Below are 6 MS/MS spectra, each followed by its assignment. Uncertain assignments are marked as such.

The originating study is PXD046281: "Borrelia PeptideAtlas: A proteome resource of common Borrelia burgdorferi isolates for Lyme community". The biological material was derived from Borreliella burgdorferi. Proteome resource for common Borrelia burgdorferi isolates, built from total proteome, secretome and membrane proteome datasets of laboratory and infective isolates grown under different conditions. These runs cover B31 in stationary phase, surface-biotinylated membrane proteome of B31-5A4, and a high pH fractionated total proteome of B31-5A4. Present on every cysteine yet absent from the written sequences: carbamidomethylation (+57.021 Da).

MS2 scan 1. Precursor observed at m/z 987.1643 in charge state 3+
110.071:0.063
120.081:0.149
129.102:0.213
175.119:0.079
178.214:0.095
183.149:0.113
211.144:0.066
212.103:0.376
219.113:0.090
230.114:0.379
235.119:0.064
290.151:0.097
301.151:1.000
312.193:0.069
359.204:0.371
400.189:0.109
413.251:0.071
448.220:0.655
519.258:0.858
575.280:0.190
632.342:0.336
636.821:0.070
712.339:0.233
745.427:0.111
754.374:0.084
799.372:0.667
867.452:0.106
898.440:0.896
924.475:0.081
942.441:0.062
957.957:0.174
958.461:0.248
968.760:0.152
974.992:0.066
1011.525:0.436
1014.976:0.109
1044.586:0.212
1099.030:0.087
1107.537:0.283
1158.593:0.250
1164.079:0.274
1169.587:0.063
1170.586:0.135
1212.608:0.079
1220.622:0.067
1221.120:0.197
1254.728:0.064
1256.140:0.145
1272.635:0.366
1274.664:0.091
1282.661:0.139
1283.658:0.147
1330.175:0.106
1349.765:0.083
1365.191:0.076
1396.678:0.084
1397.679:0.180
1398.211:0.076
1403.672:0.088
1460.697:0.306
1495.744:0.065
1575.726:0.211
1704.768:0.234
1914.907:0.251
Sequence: (+42.01)-SVAFAIIGKNPIEDGMNFIVSHTDSPR picked at isotope +2 (confident, 98%)
Chemical formula: C131H205N35O41S
Interpreted peaks:
110.071:0.063 "imm. H"
120.081:0.149 "imm. F"
129.102:0.213 "?"
175.119:0.079 "y1"
178.214:0.095 "?"
183.149:0.113 "PI-CO internal"
211.144:0.066 "PI internal"
212.103:0.376 "NP internal"
219.113:0.090 "AF internal"
230.114:0.379 "?"
235.119:0.064 "?"
290.151:0.097 "AFA internal"
301.151:1.000 "?"
312.193:0.069 "?"
359.204:0.371 "y3"
400.189:0.109 "y7^2"
413.251:0.071 "IGKN internal"
448.220:0.655 "?"
519.258:0.858 "?"
575.280:0.190 "y5"
632.342:0.336 "?"
636.821:0.070 "y11^2"
712.339:0.233 "y6"
745.427:0.111 "?"
754.374:0.084 "?"
799.372:0.667 "y7"
867.452:0.106 "?"
898.440:0.896 "y8"
924.475:0.081 "?"
942.441:0.062 "?"
957.957:0.174 "y17^2"
958.461:0.248 "y17^2 iso1"
968.760:0.152 "?"
974.992:0.066 "?"
1011.525:0.436 "y9"
1014.976:0.109 "y18^2"
1044.586:0.212 "?"
1099.030:0.087 "y20-NH3^2"
1107.537:0.283 "y20^2"
1158.593:0.250 "y10"
1164.079:0.274 "y21^2"
1169.587:0.063 "?"
1170.586:0.135 "?"
1212.608:0.079 "?"
1220.622:0.067 "y22^2"
1221.120:0.197 "y22^2 iso1"
1254.728:0.064 "?"
1256.140:0.145 "y23^2"
1272.635:0.366 "y11"
1274.664:0.091 "?"
1282.661:0.139 "?"
1283.658:0.147 "?"
1330.175:0.106 "?"
1349.765:0.083 "?"
1365.191:0.076 "y25^2"
1396.678:0.084 "?"
1397.679:0.180 "?"
1398.211:0.076 "?"
1403.672:0.088 "y12"
1460.697:0.306 "y13"
1495.744:0.065 "?"
1575.726:0.211 "y14"
1704.768:0.234 "y15"
1914.907:0.251 "y17"

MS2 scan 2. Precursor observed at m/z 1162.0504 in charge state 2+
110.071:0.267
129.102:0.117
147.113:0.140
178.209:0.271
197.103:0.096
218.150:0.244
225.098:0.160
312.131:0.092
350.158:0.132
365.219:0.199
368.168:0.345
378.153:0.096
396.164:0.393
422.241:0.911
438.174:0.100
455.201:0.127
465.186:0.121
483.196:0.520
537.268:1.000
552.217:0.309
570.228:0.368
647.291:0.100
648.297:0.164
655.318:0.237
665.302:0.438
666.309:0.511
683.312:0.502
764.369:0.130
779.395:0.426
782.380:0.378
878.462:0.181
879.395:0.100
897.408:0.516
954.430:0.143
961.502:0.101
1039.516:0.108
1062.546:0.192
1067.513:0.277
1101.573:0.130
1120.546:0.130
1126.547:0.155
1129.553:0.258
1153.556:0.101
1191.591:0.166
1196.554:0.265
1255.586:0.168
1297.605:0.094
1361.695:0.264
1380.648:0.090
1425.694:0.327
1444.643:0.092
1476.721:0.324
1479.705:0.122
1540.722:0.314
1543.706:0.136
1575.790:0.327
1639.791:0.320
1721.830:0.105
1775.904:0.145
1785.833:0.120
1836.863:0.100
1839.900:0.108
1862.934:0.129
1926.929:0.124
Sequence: GNSHSSIVDGLETM(+15.99)VLEN(+0.98)GFAK picked at isotope +1 (confident, 99%)
Chemical formula: C98H156N26O37S
Interpreted peaks:
110.071:0.267 "imm. H"
129.102:0.117 "y1-H2O"
147.113:0.140 "y1"
178.209:0.271 "?"
197.103:0.096 "SH-CO internal"
218.150:0.244 "y2"
225.098:0.160 "SH internal"
312.131:0.092 "SHS internal"
350.158:0.132 "?"
365.219:0.199 "y3"
368.168:0.345 "a4"
378.153:0.096 "b4-H2O"
396.164:0.393 "b4"
422.241:0.911 "y4"
438.174:0.100 "?"
455.201:0.127 "a5"
465.186:0.121 "b5-H2O"
483.196:0.520 "b5"
537.268:1.000 "y5"
552.217:0.309 "b6-H2O"
570.228:0.368 "b6"
647.291:0.100 "?"
648.297:0.164 "y6-H2O"
655.318:0.237 "a7"
665.302:0.438 "b7-H2O"
666.309:0.511 "y6"
683.312:0.502 "b7"
764.369:0.130 "b8-H2O"
779.395:0.426 "y7"
782.380:0.378 "b8"
878.462:0.181 "y8"
879.395:0.100 "b9-H2O"
897.408:0.516 "b9"
954.430:0.143 "b10"
961.502:0.101 "y9-CH4SO"
1039.516:0.108 "a11"
1062.546:0.192 "y10-CH4SO"
1067.513:0.277 "b11"
1101.573:0.130 "?"
1120.546:0.130 "?"
1126.547:0.155 "y10"
1129.553:0.258 "precursor-CH4SO^2"
1153.556:0.101 "?"
1191.591:0.166 "y11-CH4SO"
1196.554:0.265 "b12"
1255.586:0.168 "y11"
1297.605:0.094 "b13"
1361.695:0.264 "y13-CH4SO"
1380.648:0.090 "b14-CH4SO"
1425.694:0.327 "y13"
1444.643:0.092 "b14"
1476.721:0.324 "y14-CH4SO"
1479.705:0.122 "b15-CH4SO"
1540.722:0.314 "y14"
1543.706:0.136 "b15"
1575.790:0.327 "y15-CH4SO"
1639.791:0.320 "y15"
1721.830:0.105 "b17-CH4SO"
1775.904:0.145 "y17-CH4SO"
1785.833:0.120 "b17"
1836.863:0.100 "b18-CH4SO"
1839.900:0.108 "y17"
1862.934:0.129 "y18-CH4SO"
1926.929:0.124 "y18"

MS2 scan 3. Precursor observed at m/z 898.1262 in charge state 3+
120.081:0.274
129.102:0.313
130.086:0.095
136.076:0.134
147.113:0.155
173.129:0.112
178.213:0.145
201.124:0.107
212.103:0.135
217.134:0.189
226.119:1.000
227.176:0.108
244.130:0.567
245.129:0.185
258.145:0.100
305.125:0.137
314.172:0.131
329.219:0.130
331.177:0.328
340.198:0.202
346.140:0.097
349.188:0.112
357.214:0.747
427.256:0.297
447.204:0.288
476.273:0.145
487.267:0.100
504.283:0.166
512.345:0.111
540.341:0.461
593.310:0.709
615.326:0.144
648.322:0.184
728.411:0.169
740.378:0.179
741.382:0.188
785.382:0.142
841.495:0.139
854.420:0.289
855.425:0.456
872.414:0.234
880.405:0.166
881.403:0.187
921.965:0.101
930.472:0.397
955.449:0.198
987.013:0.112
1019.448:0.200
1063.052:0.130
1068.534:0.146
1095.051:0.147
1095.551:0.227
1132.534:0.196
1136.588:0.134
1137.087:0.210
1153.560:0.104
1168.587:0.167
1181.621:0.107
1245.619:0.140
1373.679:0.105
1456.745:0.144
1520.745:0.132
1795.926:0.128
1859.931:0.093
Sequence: (+42.01)-SLLFSELPNKFQIIM(+15.99)SHGDSIEK picked at isotope +1 (confident, 99%)
Chemical formula: C121H191N29O38S
Interpreted peaks:
120.081:0.274 "imm. F"
129.102:0.313 "y1-H2O"
130.086:0.095 "y1-NH3"
136.076:0.134 "?"
147.113:0.155 "y1"
173.129:0.112 "?"
178.213:0.145 "?"
201.124:0.107 "?"
212.103:0.135 "?"
217.134:0.189 "?"
226.119:1.000 "?"
227.176:0.108 "?"
244.130:0.567 "?"
245.129:0.185 "?"
258.145:0.100 "y2-H2O"
305.125:0.137 "?"
314.172:0.131 "?"
329.219:0.130 "?"
331.177:0.328 "?"
340.198:0.202 "PNK internal"
346.140:0.097 "?"
349.188:0.112 "?"
357.214:0.747 "?"
427.256:0.297 "?"
447.204:0.288 "?"
476.273:0.145 "y4"
487.267:0.100 "PNKF internal"
504.283:0.166 "?"
512.345:0.111 "?"
540.341:0.461 "?"
593.310:0.709 "?"
615.326:0.144 "PNKFQ internal"
648.322:0.184 "y6"
728.411:0.169 "PNKFQI internal"
740.378:0.179 "?"
741.382:0.188 "?"
785.382:0.142 "y7"
841.495:0.139 "?"
854.420:0.289 "?"
855.425:0.456 "?"
872.414:0.234 "y8"
880.405:0.166 "?"
881.403:0.187 "?"
921.965:0.101 "y16-NH3^2"
930.472:0.397 "y16^2"
955.449:0.198 "y9-CH4SO"
987.013:0.112 "y17^2"
1019.448:0.200 "y9"
1063.052:0.130 "y19-CH4SO^2"
1068.534:0.146 "y10-CH4SO"
1095.051:0.147 "y19^2"
1095.551:0.227 "y19^2 iso1"
1132.534:0.196 "y10"
1136.588:0.134 "y20-CH4SO^2"
1137.087:0.210 "y20-CH4SO^2 iso1"
1153.560:0.104 "?"
1168.587:0.167 "y20^2"
1181.621:0.107 "y11-CH4SO"
1245.619:0.140 "y11"
1373.679:0.105 "y12"
1456.745:0.144 "y13-CH4SO"
1520.745:0.132 "y13"
1795.926:0.128 "y16-CH4SO"
1859.931:0.093 "y16"

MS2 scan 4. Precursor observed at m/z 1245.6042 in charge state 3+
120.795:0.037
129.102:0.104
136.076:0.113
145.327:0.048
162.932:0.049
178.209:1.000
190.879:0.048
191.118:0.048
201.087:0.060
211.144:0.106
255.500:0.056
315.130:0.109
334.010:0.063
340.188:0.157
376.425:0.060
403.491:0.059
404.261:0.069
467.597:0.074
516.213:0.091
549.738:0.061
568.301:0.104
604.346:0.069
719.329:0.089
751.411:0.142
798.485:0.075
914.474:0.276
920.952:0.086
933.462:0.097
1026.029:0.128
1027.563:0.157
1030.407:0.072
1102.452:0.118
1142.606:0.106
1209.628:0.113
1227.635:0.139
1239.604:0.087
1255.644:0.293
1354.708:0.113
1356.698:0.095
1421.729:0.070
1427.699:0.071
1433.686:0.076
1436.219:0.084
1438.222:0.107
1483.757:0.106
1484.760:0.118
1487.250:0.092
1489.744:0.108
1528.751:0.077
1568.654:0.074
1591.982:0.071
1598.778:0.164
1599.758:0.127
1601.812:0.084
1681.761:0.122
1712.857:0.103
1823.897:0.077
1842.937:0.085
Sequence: unknown

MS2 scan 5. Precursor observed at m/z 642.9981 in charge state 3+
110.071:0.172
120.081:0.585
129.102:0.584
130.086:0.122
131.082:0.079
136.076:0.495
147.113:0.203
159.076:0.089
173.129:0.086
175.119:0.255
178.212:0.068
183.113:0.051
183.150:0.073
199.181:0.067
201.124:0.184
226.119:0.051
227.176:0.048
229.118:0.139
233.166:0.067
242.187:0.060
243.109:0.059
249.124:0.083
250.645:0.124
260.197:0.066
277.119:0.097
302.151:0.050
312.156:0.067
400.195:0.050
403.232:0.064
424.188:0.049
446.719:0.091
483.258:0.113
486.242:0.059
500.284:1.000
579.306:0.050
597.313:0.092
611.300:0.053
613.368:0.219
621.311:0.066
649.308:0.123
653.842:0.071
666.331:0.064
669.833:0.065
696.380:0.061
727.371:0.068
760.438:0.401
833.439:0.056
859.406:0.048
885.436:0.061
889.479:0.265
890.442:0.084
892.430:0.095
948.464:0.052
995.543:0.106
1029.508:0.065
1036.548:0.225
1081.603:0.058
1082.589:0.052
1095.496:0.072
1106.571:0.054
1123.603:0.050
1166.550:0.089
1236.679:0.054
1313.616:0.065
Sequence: none found

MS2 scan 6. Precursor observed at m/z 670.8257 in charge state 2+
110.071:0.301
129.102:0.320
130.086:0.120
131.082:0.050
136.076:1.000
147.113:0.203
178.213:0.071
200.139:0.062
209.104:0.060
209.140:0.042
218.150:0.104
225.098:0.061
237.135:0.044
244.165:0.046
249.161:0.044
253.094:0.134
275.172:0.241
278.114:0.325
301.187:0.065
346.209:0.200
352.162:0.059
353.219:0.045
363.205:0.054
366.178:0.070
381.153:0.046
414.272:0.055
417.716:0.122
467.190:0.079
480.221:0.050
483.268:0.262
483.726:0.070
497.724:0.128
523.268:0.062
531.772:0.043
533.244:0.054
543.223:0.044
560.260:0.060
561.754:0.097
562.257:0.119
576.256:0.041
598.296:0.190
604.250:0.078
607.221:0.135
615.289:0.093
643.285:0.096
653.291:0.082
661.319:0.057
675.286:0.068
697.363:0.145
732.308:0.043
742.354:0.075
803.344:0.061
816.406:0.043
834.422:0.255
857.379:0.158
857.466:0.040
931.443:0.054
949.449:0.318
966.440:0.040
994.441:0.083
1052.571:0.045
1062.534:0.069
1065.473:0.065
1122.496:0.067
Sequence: GGYLDHVN(+0.98)HAGAK picked at isotope +1 (confident, 99%)
Chemical formula: C58H86N18O19
Interpreted peaks:
110.071:0.301 "imm. H"
129.102:0.320 "y1-H2O"
130.086:0.120 "y1-NH3"
131.082:0.050 "?"
136.076:1.000 "imm. Y"
147.113:0.203 "y1"
178.213:0.071 "?"
200.139:0.062 "y2-H2O"
209.104:0.060 "HA internal"
209.140:0.042 "HV-CO internal"
218.150:0.104 "y2"
225.098:0.061 "DH-CO internal"
237.135:0.044 "HV internal"
244.165:0.046 "?"
249.161:0.044 "?"
253.094:0.134 "DH internal"
275.172:0.241 "y3"
278.114:0.325 "b3"
301.187:0.065 "?"
346.209:0.200 "y4"
352.162:0.059 "DHV internal"
353.219:0.045 "?"
363.205:0.054 "?"
366.178:0.070 "LDH internal"
381.153:0.046 "N(+0.98)HAG internal"
414.272:0.055 "?"
417.716:0.122 "y8^2"
467.190:0.079 "DHVN(+0.98) internal"
480.221:0.050 "?"
483.268:0.262 "y5"
483.726:0.070 "?"
497.724:0.128 "b9^2"
523.268:0.062 "?"
531.772:0.043 "y10^2"
533.244:0.054 "b10^2"
543.223:0.044 "?"
560.260:0.060 "?"
561.754:0.097 "b11^2"
562.257:0.119 "b11^2 iso1"
576.256:0.041 "?"
598.296:0.190 "y6"
604.250:0.078 "?"
607.221:0.135 "?"
615.289:0.093 "a6"
643.285:0.096 "b6"
653.291:0.082 "?"
661.319:0.057 "precursor-H2O^2"
675.286:0.068 "?"
697.363:0.145 "y7"
732.308:0.043 "?"
742.354:0.075 "b7"
803.344:0.061 "?"
816.406:0.043 "?"
834.422:0.255 "y8"
857.379:0.158 "b8"
857.466:0.040 "?"
931.443:0.054 "y9-H2O"
949.449:0.318 "y9"
966.440:0.040 "a9"
994.441:0.083 "b9"
1052.571:0.045 "?"
1062.534:0.069 "y10"
1065.473:0.065 "b10"
1122.496:0.067 "b11"